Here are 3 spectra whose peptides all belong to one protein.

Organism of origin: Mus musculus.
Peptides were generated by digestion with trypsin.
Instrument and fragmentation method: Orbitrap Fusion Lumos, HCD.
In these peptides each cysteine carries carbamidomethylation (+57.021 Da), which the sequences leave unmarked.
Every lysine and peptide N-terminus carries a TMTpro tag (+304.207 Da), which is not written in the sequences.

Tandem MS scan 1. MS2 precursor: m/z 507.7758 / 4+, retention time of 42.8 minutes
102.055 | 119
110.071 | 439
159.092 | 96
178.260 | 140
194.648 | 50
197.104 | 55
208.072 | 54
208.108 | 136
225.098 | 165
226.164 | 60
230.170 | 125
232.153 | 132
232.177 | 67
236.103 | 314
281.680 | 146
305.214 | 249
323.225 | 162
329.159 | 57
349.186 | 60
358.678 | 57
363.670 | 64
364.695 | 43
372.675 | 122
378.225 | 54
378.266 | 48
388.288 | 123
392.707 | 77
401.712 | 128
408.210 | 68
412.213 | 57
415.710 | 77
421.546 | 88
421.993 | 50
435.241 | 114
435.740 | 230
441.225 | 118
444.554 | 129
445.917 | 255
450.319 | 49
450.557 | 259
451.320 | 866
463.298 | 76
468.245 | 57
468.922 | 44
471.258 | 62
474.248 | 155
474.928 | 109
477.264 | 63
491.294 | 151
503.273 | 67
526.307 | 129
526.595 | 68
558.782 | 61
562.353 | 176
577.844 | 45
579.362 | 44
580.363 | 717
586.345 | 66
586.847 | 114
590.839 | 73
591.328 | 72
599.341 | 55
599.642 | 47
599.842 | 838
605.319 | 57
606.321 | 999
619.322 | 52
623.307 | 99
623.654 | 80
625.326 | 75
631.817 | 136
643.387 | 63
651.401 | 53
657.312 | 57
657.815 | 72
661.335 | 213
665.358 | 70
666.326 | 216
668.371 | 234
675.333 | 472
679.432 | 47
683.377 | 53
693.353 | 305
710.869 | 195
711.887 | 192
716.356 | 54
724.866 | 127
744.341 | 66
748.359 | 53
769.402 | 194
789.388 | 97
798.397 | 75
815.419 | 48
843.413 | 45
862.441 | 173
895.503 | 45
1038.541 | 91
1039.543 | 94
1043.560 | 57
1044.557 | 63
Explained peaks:
451.320 y1 +K
226.164 y1(2+)
580.363 y2 +E
679.432 y3 +V
895.503 y5 +ES
526.307 y6(2+) +R
599.842 y7(2+) +F
668.371 y8(2+) +H
445.917 y8(3+)
711.887 y9(2+) +S
474.928 y9(3+)
769.402 y10(2+) +D
491.294 b1 +W
606.321 b2 +D
693.353 b3 +S
415.710 b4(2+) +H
631.817 b7(2+) +FRE
421.546 b7(3+)
675.333 b8(2+) +S
450.557 b8(3+)
724.866 b9(2+) +V
789.388 b10(2+) +E
526.595 b10(3+)
562.353 y2-H2O
281.680 y2-H2O(2+)
590.839 y7-H2O(2+)
591.328 y7-NH3(2+)
558.782 b6-NH3(2+)
623.307 b7-NH3(2+)
666.326 b8-H2O(2+)
716.356 b9-NH3(2+)
463.298 a1
665.358 a3
503.273 prec-H2O(4+)
197.104 internal SH-CO
225.098 internal SH
102.055 imm(E)
110.071 imm(H)
159.092 imm(W)
305.214 cleaved tag
Best candidate: WDSHFRESVEK - 99%

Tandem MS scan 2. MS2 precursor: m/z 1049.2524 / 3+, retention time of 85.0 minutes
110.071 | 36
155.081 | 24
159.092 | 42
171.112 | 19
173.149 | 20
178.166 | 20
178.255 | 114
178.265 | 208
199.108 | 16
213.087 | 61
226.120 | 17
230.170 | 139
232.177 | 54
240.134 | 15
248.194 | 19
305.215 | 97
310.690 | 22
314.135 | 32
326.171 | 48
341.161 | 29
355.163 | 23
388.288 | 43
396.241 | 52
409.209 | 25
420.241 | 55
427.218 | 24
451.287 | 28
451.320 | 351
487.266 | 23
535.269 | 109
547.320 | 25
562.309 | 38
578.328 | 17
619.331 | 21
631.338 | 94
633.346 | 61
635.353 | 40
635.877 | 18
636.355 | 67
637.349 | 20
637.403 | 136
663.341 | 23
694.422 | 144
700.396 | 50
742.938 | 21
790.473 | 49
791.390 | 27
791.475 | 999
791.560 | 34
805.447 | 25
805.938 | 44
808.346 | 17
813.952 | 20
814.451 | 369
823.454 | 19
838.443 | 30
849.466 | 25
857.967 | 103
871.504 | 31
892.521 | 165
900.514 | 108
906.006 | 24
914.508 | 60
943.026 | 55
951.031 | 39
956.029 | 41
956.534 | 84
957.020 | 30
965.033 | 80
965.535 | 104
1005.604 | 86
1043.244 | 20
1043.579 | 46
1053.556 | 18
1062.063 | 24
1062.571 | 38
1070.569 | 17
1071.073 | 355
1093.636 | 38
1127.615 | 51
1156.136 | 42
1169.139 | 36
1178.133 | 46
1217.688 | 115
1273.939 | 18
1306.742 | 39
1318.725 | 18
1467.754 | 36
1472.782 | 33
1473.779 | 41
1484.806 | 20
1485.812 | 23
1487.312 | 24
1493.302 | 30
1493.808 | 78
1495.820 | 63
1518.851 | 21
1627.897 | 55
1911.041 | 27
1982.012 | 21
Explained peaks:
451.320 y1 +K
637.403 y2 +W
694.422 y3 +G
791.475 y4 +P
396.241 y4(2+)
892.521 y5 +T
1005.604 y6 +I
1217.688 y8 +PD
1318.725 y9 +T
1518.851 y11 +SI
420.241 b1 +D
535.269 b2 +D
838.443 b4 +FR
635.877 b5(2+) +K
700.396 b6(2+) +E
1627.897 b8 +LD
814.451 b8(2+)
857.967 b9(2+) +S
914.508 b10(2+) +I
965.033 b11(2+) +T
1071.073 b13(2+) +PD
1127.615 b14(2+) +I
1178.133 b15(2+) +T
310.690 y2-NH3(2+)
805.447 b8-H2O(2+)
805.938 b8-NH3(2+)
1911.041 b11-H2O
956.029 b11-H2O(2+)
1062.063 b13-H2O(2+)
1169.139 b15-H2O(2+)
1043.244 prec-H2O(3+)
1043.579 prec-NH3(3+)
155.081 internal PG
171.112 internal TP-CO
199.108 internal TP
213.087 internal PD
314.135 internal TPD
326.171 internal PDI
341.161 internal PGW
427.218 internal ITPD
159.092 imm(W)
305.215 cleaved tag
956.534 b11-H2O(2+)+i
965.535 b11(2+)+i
1062.571 b13-H2O(2+)+i
Best candidate: DDFRKELDSITPDITPGWK - 99%

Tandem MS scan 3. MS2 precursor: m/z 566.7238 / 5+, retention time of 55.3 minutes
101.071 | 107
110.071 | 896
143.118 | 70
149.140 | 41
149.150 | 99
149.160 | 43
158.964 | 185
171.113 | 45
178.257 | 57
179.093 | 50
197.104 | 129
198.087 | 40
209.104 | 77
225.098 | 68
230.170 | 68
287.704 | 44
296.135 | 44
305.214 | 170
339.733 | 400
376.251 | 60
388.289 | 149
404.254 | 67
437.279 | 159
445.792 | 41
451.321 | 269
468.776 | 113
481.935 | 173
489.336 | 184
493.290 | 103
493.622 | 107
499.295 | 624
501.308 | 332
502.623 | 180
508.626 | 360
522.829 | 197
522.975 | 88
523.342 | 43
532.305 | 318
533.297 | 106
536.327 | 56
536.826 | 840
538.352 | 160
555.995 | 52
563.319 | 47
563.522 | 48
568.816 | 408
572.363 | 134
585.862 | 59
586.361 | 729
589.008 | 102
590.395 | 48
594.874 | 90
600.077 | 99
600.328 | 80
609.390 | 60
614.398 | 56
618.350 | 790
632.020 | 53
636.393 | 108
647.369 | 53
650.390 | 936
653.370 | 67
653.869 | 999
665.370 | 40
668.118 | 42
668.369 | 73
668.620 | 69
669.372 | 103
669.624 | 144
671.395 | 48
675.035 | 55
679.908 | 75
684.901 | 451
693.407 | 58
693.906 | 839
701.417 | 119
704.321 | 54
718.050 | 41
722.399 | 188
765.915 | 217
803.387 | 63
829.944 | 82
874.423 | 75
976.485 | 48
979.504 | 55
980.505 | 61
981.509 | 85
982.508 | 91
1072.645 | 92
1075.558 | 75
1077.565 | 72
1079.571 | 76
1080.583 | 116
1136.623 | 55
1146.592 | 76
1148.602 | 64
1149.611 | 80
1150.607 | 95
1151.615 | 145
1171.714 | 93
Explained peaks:
451.321 y1 +K
339.733 y3(2+) +AR
404.254 y4(2+) +E
468.776 y5(2+) +E
533.297 y6(2+) +E
1136.623 y7 +A
568.816 y7(2+)
618.350 y8(2+) +V
653.869 y9(2+) +A
722.399 y10(2+) +H
481.935 y10(3+)
765.915 y11(2+) +S
829.944 y12(2+) +Q
287.704 b2(2+) +LR
437.279 b5(2+) +GIE
501.308 b6(2+) +Q
1072.645 b7 +A
536.826 b7(2+)
1171.714 b8 +V
586.361 b8(2+)
650.390 b9(2+) +Q
693.906 b10(2+) +S
508.626 b11(3+) +H
532.305 b12(3+) +A
589.008 b14(3+) +VA
632.020 b15(3+) +E
675.035 b16(3+) +E
718.050 b17(3+) +E
590.395 y2-NH3
614.398 b3-NH3
684.901 b10-H2O(2+)
563.319 prec-NH3(5+)
143.118 internal GI-CO
171.113 internal GI
197.104 internal SH-CO
209.104 internal HA
225.098 internal SH
296.135 internal SHA
101.071 imm(Q)
110.071 imm(H)
305.214 cleaved tag
563.522 prec-NH3(5+)+i
Best candidate: LRGIEQAVQSHAVAEEEARK - 99%

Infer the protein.
MICOS complex subunit Mic60 (Immt, Q8CAQ8).

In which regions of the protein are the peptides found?
WDSHFRESVEK (67-77), DDFRKELDSITPDITPGWK (366-384), LRGIEQAVQSHAVAEEEARK (545-564).

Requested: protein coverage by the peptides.
Out of 757 residues, 50; that is 7%.